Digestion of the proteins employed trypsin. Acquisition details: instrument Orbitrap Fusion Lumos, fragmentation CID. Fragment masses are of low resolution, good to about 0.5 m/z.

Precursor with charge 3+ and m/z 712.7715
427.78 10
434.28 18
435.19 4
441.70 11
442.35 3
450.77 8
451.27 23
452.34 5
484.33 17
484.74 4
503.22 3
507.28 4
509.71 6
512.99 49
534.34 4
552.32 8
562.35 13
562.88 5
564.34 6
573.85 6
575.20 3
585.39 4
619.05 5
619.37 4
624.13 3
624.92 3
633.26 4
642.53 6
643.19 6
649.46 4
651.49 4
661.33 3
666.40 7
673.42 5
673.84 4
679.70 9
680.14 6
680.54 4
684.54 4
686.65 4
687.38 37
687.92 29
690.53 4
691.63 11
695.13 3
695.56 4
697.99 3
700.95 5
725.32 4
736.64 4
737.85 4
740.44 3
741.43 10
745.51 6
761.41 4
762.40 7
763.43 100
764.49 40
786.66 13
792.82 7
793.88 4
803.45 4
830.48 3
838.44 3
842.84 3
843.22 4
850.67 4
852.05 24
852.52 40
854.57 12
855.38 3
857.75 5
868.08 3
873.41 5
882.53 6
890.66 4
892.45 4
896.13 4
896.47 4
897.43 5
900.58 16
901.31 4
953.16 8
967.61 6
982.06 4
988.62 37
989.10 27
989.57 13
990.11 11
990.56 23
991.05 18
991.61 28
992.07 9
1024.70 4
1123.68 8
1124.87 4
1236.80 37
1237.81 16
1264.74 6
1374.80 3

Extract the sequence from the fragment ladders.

With a charge of 3+, the precursor at m/z 712.7715 amounts to 2135.293 Da as a neutral molecule.

y ladder from the C-terminus, baseline water + proton = 19.018:
y1 451.27: +432.25 = K(+304.21)
y2 552.32: +101.05 = T
y3 666.40: +114.08 = N
y4 763.43: +97.03 = P
y5 900.58: +137.15 = H
Final y -> MH+: 1235.72 = a gap that this step does not resolve

From a start of one proton (1.007), the b ions read from the N-terminal end:
b1 434.28: +433.27 = E with the terminal +304.21
b? 741.43: +307.15 = a gap that fits C(+57.02) + F, or C(+57.02) + M(+15.99) (order open)
b? 854.57: +113.14 = L/I
b? 967.61: +113.04 = L/I
b? 1024.70: +57.09 = G
b? 1123.68: +98.98 = V
b? 1236.80: +113.12 = L/I

Reading, N- to C-terminus: (tmtpro)-E[307.15]LLGVLHPNTK(tmtpro) (unresolved stretches are given as masses). I and L are not distinguished.

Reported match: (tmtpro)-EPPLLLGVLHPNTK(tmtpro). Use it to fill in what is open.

The gap of 307.15 is PPL, calculated 307.190.
Its calculated mass is 2135.296 Da, and the precursor gives 2135.293.

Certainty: almost certain
Labelled peaks:
427.78,b5²⁺
434.28,b1
435.19,b1+i
450.77,y5²⁺
451.27,y1
452.34,y1+i
484.33,b6²⁺
512.99,b7²⁺
534.34,y2-H2O
552.32,y2
562.35,b8²⁺
585.39,y8²⁺
666.40,y3
687.38,b10²⁺
741.43,b4
745.51,y4-H2O
763.43,y4
764.49,y4+i
852.52,y13²⁺
854.57,b5
855.38,b5+i
882.53,y5-H2O
900.58,y5
967.61,b6
1024.70,b7
1123.68,b8
1124.87,b8+i
1236.80,b9
1237.81,b9+i